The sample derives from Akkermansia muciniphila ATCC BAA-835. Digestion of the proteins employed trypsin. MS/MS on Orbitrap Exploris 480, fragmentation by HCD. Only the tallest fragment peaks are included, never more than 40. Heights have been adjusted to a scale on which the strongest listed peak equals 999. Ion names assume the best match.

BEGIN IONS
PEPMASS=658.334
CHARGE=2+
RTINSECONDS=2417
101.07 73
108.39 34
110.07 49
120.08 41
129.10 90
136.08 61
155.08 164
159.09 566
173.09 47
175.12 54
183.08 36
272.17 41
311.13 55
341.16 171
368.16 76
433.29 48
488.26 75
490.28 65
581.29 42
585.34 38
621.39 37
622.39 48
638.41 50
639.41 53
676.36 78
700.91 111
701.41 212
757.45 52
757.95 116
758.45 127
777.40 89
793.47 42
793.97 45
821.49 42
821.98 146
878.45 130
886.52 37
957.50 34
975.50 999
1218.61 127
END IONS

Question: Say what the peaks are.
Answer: 175.12 y1 +R | 272.17 y2 +P | 490.28 y4 +FA | 676.36 y5 +W | 777.40 y6 +T | 878.45 y7 +T | 975.50 y8 +P | 488.26 y8^2 | 581.29 y9^2 +W | 1218.61 y10 +G | 155.08 b2 +PG | 341.16 b3 +W | 957.50 y8-H2O | 120.08 F immonium | 159.09 W immonium

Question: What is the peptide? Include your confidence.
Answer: PGWPTTWFAPR
Reliability: firm, 99%